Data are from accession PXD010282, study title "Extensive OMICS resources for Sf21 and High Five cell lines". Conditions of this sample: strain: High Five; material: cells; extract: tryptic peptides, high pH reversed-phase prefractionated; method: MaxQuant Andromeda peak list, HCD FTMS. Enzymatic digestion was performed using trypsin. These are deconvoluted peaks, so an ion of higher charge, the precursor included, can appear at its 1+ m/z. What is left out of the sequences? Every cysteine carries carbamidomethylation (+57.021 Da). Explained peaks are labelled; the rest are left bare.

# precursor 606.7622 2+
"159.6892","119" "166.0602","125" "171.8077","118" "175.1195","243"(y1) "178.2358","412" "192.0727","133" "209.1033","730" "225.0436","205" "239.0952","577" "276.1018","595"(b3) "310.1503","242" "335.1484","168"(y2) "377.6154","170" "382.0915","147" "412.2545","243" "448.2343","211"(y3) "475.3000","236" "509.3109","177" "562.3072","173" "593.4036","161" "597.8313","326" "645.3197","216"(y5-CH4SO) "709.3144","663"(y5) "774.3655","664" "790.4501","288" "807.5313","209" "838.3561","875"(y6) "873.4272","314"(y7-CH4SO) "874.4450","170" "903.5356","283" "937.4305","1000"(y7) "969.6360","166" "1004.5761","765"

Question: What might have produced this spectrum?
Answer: GAM(+15.99)VENM(+15.99)ICR
ID confidence: 99%

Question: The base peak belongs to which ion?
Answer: m/z 937.4305: y7, the last 7 residues (VENMICR), charge 1+.

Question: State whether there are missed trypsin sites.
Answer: No, none.